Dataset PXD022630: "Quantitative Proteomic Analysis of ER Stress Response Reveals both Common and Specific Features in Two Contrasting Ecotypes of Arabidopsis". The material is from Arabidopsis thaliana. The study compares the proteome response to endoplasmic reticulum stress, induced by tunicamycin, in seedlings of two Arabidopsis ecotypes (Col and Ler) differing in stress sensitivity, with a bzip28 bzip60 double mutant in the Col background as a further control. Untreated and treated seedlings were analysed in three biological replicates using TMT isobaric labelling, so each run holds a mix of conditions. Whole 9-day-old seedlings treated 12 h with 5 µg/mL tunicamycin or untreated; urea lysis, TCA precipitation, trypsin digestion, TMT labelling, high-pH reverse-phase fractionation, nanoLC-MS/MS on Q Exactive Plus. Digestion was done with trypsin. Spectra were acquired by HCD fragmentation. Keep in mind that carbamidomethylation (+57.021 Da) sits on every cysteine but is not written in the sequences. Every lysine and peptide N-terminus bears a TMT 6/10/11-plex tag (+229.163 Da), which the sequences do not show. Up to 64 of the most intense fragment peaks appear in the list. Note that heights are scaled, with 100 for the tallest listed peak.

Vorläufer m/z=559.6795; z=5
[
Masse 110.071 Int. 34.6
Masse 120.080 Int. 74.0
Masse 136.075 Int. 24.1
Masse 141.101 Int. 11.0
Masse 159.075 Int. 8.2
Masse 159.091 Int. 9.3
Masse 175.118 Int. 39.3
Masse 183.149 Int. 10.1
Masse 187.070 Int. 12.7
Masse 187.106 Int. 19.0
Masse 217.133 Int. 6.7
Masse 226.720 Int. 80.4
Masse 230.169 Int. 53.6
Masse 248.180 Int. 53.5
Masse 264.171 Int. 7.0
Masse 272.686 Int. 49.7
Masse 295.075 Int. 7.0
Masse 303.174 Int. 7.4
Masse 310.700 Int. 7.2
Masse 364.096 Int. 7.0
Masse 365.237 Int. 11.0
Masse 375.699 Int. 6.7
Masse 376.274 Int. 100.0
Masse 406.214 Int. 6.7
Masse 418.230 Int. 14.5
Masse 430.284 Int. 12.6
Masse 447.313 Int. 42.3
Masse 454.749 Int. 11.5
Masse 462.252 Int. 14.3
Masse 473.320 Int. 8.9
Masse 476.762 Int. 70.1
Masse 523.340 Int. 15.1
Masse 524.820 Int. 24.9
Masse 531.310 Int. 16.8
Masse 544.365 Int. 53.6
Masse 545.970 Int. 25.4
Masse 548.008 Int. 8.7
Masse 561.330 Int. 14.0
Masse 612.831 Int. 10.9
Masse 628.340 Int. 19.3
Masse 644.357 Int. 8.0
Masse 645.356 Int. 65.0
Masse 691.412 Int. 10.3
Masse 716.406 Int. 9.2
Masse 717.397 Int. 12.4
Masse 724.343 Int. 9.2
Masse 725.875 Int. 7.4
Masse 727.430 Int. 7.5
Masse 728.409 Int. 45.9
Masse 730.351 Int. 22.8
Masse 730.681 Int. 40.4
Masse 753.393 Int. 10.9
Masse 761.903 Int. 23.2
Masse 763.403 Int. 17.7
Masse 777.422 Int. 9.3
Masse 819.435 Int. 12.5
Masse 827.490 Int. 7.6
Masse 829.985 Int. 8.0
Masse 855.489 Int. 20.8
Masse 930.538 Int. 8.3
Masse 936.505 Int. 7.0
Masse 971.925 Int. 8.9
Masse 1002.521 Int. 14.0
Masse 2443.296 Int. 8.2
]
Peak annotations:
- 376.274: y1
- 447.313: y2
- 544.365: y3
- 272.686: y3++
- 418.230: b2
- 531.310: b3
- 645.356: b4
- 855.489: b6
- 1002.521: b7
- 430.284: y2-NH3
- 264.171: y3-NH3++
- 628.340: b4-NH3
- 827.490: a6
- 230.169: whole tag
Putative peptide: MGINPIM(+15.99)M(+15.99)SAGELESGNAGEPAK - very likely, 90%
PTMs: oxidation on M7 and oxidation on M8
Molecular formula: C111[13C]8H198N28[15N]2O40S3
Calculated mass: 2793.3753 Da
Precursor mass error: -5.1 ppm
Precursor neutral mass: 2793.361 Da